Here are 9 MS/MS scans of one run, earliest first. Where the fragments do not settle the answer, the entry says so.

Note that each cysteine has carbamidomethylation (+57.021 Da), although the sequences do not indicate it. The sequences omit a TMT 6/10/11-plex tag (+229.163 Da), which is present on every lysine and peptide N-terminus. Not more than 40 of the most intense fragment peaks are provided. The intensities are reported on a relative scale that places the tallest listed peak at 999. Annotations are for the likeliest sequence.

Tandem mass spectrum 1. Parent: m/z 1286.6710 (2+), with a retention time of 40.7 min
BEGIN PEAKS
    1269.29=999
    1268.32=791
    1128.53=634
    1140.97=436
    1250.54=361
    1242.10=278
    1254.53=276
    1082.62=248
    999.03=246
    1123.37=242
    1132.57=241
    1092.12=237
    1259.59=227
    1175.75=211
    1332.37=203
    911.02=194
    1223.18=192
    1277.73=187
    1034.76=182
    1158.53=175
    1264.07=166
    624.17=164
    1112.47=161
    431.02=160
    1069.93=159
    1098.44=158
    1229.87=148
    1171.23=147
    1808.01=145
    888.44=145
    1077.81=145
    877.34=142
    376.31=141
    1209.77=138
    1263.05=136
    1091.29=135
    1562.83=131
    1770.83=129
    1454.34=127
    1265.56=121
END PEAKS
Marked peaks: y1 at 376.31 | y6 at 877.34 | y19++ at 1128.53 | b4 at 624.17 | b15 at 1808.01
Assignment: SPPLIGSESAYESFLSADDK selected as M+1 50%
Neutral mass: 2571.327 Da (M+1 peak)

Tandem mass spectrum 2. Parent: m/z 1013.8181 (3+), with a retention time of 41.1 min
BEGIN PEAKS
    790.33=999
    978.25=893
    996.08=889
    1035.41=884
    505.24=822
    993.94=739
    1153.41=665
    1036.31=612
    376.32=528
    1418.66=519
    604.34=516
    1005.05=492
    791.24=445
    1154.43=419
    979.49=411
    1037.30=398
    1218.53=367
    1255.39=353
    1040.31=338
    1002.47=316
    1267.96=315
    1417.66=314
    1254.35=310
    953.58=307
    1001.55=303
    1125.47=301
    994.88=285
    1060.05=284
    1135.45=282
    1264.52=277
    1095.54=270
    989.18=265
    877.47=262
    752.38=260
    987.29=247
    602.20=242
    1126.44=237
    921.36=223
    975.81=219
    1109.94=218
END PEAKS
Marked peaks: y1 at 376.32 | y2 at 505.24 | y3 at 604.34 | y4 at 790.33 | y5 at 921.36 | y6 at 978.25 | y7 at 1035.41 | b5 at 877.47 | b6 at 1040.31 | b7 at 1153.41 | b8 at 1254.35 | b9 at 1417.66 | b15++ at 1002.47 | b19++ at 1218.53 | b20++ at 1267.96 | b7-H2O at 1135.45 | b18++ or a7 at 1125.47 | y4 iso1 at 791.24 | y7 iso1 at 1036.31 | b7 iso1 at 1154.43
Assignment: VCQEMYLTYGDGEEVGGMWVEK selected as M+1 70%
Neutral mass: 3038.432 Da (M+1 peak)

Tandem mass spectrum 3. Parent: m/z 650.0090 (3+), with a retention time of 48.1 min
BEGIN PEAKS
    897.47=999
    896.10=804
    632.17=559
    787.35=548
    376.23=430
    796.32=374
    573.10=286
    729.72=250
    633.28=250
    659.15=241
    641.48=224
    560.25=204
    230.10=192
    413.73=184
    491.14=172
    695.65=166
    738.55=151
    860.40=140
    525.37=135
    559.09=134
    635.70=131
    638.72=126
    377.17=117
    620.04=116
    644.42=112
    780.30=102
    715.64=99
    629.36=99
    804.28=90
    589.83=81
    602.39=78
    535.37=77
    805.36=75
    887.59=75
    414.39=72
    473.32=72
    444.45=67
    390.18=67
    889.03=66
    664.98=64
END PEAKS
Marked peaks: y1 at 376.23 | y2 at 491.14 | y5 at 804.28 | y9++ at 659.15 | y11++ at 780.30 | b1 at 390.18 | b3 at 632.17 | b7++ at 573.10 | b8++ at 629.36 | b9++ at 664.98 | b10++ at 729.72 | y2-H2O at 473.32 | y3 or b8-H2O++ at 620.04 | b11++ or y5-NH3 at 787.35 | y1 iso1 at 377.17 | b3 iso1 at 633.28
Assignment: CLELFTELAEDK with a sodium ion in place of a proton (+21.982 Da); the site is not settled 90%
Neutral mass: 1947.005 Da

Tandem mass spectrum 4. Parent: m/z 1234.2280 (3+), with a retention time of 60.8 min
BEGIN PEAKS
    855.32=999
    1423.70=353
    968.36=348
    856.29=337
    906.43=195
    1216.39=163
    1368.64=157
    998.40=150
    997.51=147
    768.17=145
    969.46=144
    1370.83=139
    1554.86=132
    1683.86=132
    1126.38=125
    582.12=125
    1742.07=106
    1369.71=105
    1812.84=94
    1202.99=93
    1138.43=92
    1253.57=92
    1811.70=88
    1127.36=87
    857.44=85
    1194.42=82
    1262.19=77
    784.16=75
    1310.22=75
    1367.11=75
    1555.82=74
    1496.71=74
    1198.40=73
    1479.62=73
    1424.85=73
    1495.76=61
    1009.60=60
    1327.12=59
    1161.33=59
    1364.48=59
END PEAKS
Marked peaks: y4 at 582.12 | y5 at 768.17 | y6 at 855.32 | y7 at 968.36 | y9 at 1138.43 | y10 at 1253.57 | y12 at 1495.76 | y16++ at 1009.60 | b4 at 784.16 | b6 at 997.51 | b7 at 1126.38 | b9 at 1368.64 | b10 at 1554.86 | b12 at 1811.70 | b12++ at 906.43 | b19++ at 1310.22 | b20++ at 1367.11 | y11-NH3 at 1364.48 | y6 iso1 at 856.29 | y7 iso1 at 969.46 | b7 iso1 at 1127.36 | b9 iso1 at 1369.71 | b10 iso1 at 1555.82 | b12 iso1 at 1812.84
Assignment: YIYDNVENQWQEFDMNQDGLISWDEYR selected as M+1 70%; or YIYDNVENQWQEFDMN(deam)QDGLISWDEYR 10%; or YIYDNVEN(deam)QWQEFDMNQDGLISWDEYR 5%
Neutral mass: 3699.662 Da (M+1 peak)

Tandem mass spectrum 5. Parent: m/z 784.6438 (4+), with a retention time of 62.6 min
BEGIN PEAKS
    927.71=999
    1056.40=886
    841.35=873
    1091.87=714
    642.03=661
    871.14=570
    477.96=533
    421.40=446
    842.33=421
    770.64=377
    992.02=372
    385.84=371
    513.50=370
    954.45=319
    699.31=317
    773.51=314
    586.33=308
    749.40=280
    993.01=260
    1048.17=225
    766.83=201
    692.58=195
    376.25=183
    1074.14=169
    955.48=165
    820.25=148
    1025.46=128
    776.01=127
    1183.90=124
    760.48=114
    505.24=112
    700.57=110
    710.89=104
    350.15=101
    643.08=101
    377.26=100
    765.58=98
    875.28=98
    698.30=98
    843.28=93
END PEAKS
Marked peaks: y12++ at 749.40 | y14++ at 871.14 | y15++ at 927.71 | y16++ at 992.02 | y17++ at 1056.40 | y18++ at 1091.87 | y20++ at 1183.90 | b3 at 586.33 | b4 at 699.31 | b4++ at 350.15 | b6 at 841.35 | b7 at 954.45 | b8 at 1025.46 | b13++ at 820.25 | b11++ or y17-H2O+++ at 698.30 | b6 iso1 at 842.33 | b7 iso1 at 955.48
Assignment: VEQIAAIAQELNELDYYDSHN(deam)VNTR 40%; or VEQIAAIAQELNELDYYDSHNVN(deam)TR 25%; or VEQIAAIAQELN(deam)ELDYYDSHNVNTR 10%
Neutral mass: 3134.546 Da

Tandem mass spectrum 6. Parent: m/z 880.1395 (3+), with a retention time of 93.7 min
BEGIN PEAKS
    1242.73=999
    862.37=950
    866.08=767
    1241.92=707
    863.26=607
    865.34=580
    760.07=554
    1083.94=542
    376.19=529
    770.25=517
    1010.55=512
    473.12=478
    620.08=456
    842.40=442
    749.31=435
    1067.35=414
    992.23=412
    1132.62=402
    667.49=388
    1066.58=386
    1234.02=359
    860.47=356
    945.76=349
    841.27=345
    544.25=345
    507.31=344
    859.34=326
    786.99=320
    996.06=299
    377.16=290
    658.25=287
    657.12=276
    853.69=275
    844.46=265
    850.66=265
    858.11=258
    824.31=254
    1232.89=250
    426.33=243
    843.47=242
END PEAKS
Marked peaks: y1 at 376.19 | y3 at 620.08 | y4 at 749.31 | y17++ at 1083.94 | b2 at 473.12 | b3 at 544.25 | b4 at 657.12 | b5 at 770.25 | b6 at 841.27 | b8 at 1067.35 | b15++ at 945.76 | b17++ at 1066.58 | b6-NH3 at 824.31 | y2 or y6++ at 507.31
Assignment: NEALIALLNEGEELEELMK, carrying a sodium ion in place of a proton (+21.982 Da) at an undetermined site 90%
Neutral mass: 2637.397 Da

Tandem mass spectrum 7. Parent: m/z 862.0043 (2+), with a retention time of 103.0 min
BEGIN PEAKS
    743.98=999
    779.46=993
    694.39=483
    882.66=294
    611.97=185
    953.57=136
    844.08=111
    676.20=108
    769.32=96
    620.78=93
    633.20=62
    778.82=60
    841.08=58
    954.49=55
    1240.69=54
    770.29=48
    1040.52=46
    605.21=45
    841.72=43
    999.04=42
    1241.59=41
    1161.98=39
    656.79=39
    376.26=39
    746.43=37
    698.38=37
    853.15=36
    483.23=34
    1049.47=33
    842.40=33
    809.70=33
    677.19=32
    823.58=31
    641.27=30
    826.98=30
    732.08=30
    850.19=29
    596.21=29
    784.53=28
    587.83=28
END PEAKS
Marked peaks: y4 at 483.23 | y5 at 596.21 | b4 at 698.38 | b5 at 769.32 | b6 at 882.66 | b7 at 953.57 | b8 at 1040.52 | b10 at 1240.69 | parent-H2O++ at 853.15 | b10 iso1 at 1241.59
Assignment: NQLLAIASSLFVAF 99%
Formula: C79[13C]4H132N17[15N]O21 | Precursor error: +1.2 ppm | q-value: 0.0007 | Neutral mass: 1721.994 Da | Specificity: one end was not made by the enzyme | Residues the ladder does not order: N1-L4, F11-F14

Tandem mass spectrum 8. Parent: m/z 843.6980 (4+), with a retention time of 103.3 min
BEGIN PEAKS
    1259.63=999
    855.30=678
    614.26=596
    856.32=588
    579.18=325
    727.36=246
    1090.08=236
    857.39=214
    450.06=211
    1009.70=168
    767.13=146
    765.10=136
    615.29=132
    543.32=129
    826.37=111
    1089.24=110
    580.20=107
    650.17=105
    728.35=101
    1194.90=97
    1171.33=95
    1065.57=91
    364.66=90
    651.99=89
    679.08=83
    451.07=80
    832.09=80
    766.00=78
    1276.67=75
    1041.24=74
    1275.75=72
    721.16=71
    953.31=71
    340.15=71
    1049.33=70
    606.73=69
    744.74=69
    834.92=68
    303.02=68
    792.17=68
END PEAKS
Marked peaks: y2 at 303.02 | y3 at 450.06 | y4 at 579.18 | y5 at 650.17 | y6 at 765.10 | y8 at 1041.24 | y19++ at 1089.24 | b3 at 543.32 | b4 at 614.26 | b5 at 727.36 | b6 at 855.30 | b18++ at 1065.57 | y3 iso1 at 451.07 | y4 iso1 at 580.20 | b4 iso1 at 615.29 | b5 iso1 at 728.35 | y6 iso1 at 766.00
Assignment: LAEALQPELPLELGEAILAEEFDAEFQR selected as M+1 90%
Formula: C150[13C]4H241N34[15N]O49 | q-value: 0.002 | Neutral mass: 3370.763 Da (M+1 peak) | Residues the ladder does not order: L1-E3, P7-L9, P10-L18, A19-E20, E21-F22, Q27-R28

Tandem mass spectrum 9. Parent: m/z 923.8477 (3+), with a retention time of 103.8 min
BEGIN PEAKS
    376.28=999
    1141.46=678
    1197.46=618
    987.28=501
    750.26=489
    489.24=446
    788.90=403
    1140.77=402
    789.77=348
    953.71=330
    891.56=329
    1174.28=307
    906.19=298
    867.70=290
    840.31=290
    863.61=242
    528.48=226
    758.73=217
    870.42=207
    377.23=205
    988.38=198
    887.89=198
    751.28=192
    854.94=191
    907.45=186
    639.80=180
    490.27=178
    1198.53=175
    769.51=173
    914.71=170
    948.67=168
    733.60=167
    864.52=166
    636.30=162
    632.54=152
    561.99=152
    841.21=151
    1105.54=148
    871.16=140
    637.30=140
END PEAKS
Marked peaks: y1 at 376.28 | y2 at 489.24 | y3 at 636.30 | y4 at 750.26 | y5 at 863.61 | y7 at 1105.54 | y9++ at 632.54 | y13++ at 891.56 | b6 at 769.51 | b7 at 840.31 | b8 at 987.28 | b13++ at 788.90 | b16++ at 953.71 | b19++ at 1140.77 | b20++ at 1197.46 | b15-H2O++ at 887.89 | y1 iso1 at 377.23 | y2 iso1 at 490.27 | y4 iso1 at 751.28 | b7 iso1 at 841.21 | y5 iso1 at 864.52 | b8 iso1 at 988.38
Assignment: NIAGALAFWM(ox)ANASELLNFIK selected as M+1 98%
Formula: C123[13C]8H204N28[15N]2O33S | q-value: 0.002 | Neutral mass: 2768.521 Da (M+1 peak) | Residues the ladder does not order: N1-L6, W9-N12, E15-L16

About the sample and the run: This one is from Homo sapiens. Conditions of this sample: material: cells (streptavidin-enriched proximity-labeled proteins); genotype: doxycycline-inducible AT1R-APEX overexpression; extract: biotin-streptavidin enrichment; method: TMT multiplexed labeling, Orbitrap. The digesting enzyme was trypsin. Fragment ions were generated by CID. The fragment scans are low resolution (about ±0.5 m/z).